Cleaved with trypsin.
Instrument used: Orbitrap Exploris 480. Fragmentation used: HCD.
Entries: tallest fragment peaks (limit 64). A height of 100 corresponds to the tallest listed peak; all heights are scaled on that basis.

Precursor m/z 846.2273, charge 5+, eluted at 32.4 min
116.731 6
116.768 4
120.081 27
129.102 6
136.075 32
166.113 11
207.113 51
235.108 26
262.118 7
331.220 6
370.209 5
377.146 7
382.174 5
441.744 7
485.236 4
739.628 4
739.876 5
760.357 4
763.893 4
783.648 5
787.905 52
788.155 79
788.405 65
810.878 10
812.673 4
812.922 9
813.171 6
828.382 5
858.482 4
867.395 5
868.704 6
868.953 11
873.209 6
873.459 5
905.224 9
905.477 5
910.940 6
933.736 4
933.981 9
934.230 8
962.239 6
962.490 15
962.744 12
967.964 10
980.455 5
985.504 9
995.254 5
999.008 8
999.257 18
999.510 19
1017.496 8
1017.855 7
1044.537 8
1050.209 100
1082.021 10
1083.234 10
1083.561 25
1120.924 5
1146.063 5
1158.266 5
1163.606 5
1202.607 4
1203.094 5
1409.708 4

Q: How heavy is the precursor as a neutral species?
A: 4226.100 Da [(m/z − 1.00728) × 5].

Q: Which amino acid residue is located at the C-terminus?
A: Arginine, written R.

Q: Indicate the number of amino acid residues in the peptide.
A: The peptide is 37 residues long.

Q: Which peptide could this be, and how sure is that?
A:
* AYFNDGAQLVPPHDKAVIKEVNSLTSEEYEPLPEDRR | 0.99

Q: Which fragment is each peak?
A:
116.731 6 ?
116.768 4 ?
120.081 27 imm F
129.102 6 ?
136.075 32 imm Y
166.113 11 y2^2
207.113 51 a2
235.108 26 b2
262.118 7 internal FN
331.220 6 y2
370.209 5 internal GAQL
377.146 7 internal FND
382.174 5 b3
441.744 7 y7^2
485.236 4 ?
739.628 4 ?
739.876 5 ?
760.357 4 y12^2
763.893 4 ?
783.648 5 ?
787.905 52 ?
788.155 79 ?
788.405 65 ?
810.878 10 y13^2
812.673 4 ?
812.922 9 ?
813.171 6 ?
828.382 5 ?
858.482 4 ?
867.395 5 ?
868.704 6 ?
868.953 11 ?
873.209 6 ?
873.459 5 ?
905.224 9 ?
905.477 5 ?
910.940 6 y15^2
933.736 4 ?
933.981 9 ?
934.230 8 ?
962.239 6 ?
962.490 15 ?
962.744 12 ?
967.964 10 y16^2
980.455 5 b9
985.504 9 y25^3
995.254 5 ?
999.008 8 ?
999.257 18 ?
999.510 19 ?
1017.496 8 y17^2
1017.855 7 y26^3
1044.537 8 ?
1050.209 100 y27^3
1082.021 10 y18^2
1083.234 10 y28^3
1083.561 25 y28^3 M+1
1120.924 5 y29^3
1146.063 5 y19^2
1158.266 5 ?
1163.606 5 y30^3
1202.607 4 y20^2
1203.094 5 ?
1409.708 4 p^3

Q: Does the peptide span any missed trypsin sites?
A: Missed cleavages: 3; C-terminal to K15, K19 and R36.